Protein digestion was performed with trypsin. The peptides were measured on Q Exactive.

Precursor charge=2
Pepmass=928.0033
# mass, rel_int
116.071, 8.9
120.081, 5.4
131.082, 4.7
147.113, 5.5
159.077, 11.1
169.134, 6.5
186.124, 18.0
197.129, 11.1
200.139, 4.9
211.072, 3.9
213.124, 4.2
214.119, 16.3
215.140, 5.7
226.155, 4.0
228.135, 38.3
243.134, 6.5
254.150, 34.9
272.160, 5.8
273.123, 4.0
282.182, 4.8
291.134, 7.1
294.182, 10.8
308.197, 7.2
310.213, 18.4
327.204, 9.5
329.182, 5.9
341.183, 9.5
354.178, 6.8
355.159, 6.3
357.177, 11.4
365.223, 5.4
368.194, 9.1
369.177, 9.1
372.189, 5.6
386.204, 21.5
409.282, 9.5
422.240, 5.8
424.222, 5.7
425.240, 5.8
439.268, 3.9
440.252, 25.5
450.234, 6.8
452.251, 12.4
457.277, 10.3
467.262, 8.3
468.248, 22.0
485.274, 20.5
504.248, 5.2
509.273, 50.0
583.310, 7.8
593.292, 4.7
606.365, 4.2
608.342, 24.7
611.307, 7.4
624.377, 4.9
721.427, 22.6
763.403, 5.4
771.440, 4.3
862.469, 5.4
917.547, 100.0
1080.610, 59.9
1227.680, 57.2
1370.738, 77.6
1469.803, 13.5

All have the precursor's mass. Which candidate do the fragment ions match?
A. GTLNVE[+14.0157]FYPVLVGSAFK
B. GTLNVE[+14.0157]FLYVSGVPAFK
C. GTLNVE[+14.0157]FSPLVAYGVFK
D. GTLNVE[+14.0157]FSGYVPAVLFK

A fits best. Counting the matched b and y ions gives 16 for A, 11 for B, 10 for C and 10 for D.

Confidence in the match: fairly high
Marked peaks: {"147.113": "y1", "294.182": "y2", "365.223": "y3", "452.251": "y4", "509.273": "y5", "608.342": "y6", "721.427": "y7", "917.547": "y9", "1080.610": "y10", "1227.680": "y11", "1370.738": "y12", "1469.803": "y13", "159.077": "b2", "272.160": "b3", "386.204": "b4", "485.274": "b5", "254.150": "b3-18", "368.194": "b4-18", "369.177": "b4-17", "467.262": "b5-18", "468.248": "b5-17", "611.307": "b6-17", "131.082": "a2", "457.277": "a5", "169.134": "internal PV-28", "186.124": "internal NV-28", "197.129": "internal PV", "200.139": "internal LN-28", "214.119": "internal NV", "215.140": "internal TL", "228.135": "internal LN", "243.134": "internal VE[+14.0157]", "273.123": "internal E[+14.0157]F-18", "291.134": "internal E[+14.0157]F", "310.213": "internal PVL", "327.204": "internal LNV", "329.182": "internal TLN", "357.177": "internal NVE[+14.0157]", "409.282": "internal PVLV", "504.248": "internal NVE[+14.0157]F", "120.081": "immonium F"}